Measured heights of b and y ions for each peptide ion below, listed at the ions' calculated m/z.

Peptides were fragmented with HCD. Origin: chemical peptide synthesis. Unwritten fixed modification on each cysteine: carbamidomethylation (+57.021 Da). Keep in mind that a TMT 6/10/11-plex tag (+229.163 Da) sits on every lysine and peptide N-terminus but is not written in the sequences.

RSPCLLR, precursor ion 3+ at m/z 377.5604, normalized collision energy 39
175.119  100 [y1]
193.639  43 [b1(2+)]
237.155  8 [b2(2+)]
285.682  6 [b3(2+)]
288.203  44 [y2]
329.689  13 [y5(2+)]
365.697  50 [b4(2+)]
386.271  3 [b1]
401.287  56 [y3]
422.239  15 [b5(2+)]
561.318  43 [y4]
570.356  10 [b3]
658.370  30 [y5]
730.387  3 [b4]
745.403  13 [y6]
843.471  3 [b5]

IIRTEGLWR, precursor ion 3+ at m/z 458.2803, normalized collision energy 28
175.119  64 [y1]
306.723  50 [b3(2+)]
343.254  33 [b1]
357.247  7 [b4(2+)]
361.198  23 [y2]
421.768  61 [b5(2+)]
450.279  15 [b6(2+)]
456.338  21 [b2]
474.282  15 [y3]
506.821  100 [b7(2+)]
515.793  17 [y8(2+)]
531.304  87 [y4]
599.861  91 [b8(2+)]
660.346  18 [y5]
761.394  26 [y6]

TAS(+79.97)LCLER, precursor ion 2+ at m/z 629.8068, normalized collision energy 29
175.119  100 [y1]
304.162  16 [y2]
331.218  20 [b1]
402.255  16 [b2]
417.246  17 [y3]
577.276  14 [y4]
690.360  42 [y5]
842.368  7 [b5]
955.452  7 [b6]
1084.495  11 [b7]

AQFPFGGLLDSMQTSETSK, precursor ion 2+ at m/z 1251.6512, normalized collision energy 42
301.207  57 [b1]
376.276  19 [y1]
429.266  100 [b2]
463.308  16 [y2]
564.355  19 [y3]
576.334  36 [b3]
673.387  6 [b4]
693.398  7 [y4]
780.430  10 [y5]
820.456  7 [b5]
877.477  5 [b6]
881.478  9 [y6]
934.498  11 [b7]
1009.536  4 [y7]
1047.583  4 [b8]
1140.577  2 [y8]
1227.609  6 [y9]
1275.693  3 [b10]
1362.725  2 [b11]
1455.720  2 [y11]

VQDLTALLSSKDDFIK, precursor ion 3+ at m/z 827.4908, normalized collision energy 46
329.239  46 [b1]
376.276  49 [y1]
457.297  22 [b2]
489.360  15 [y2]
572.324  100 [b3]
636.428  29 [y3]
655.890  2 [y7(2+)]
685.408  21 [b4]
699.406  2 [y8(2+)]
751.455  14 [y4]
786.456  28 [b5]
812.490  2 [y10(2+)]
857.493  29 [b6]
866.482  6 [y5]
923.022  6 [b13(2+)]
970.577  16 [b7]
1083.661  5 [b8]
1170.693  2 [b9]
1310.772  1 [y7]
1397.804  2 [y8]
1510.888  1 [y9]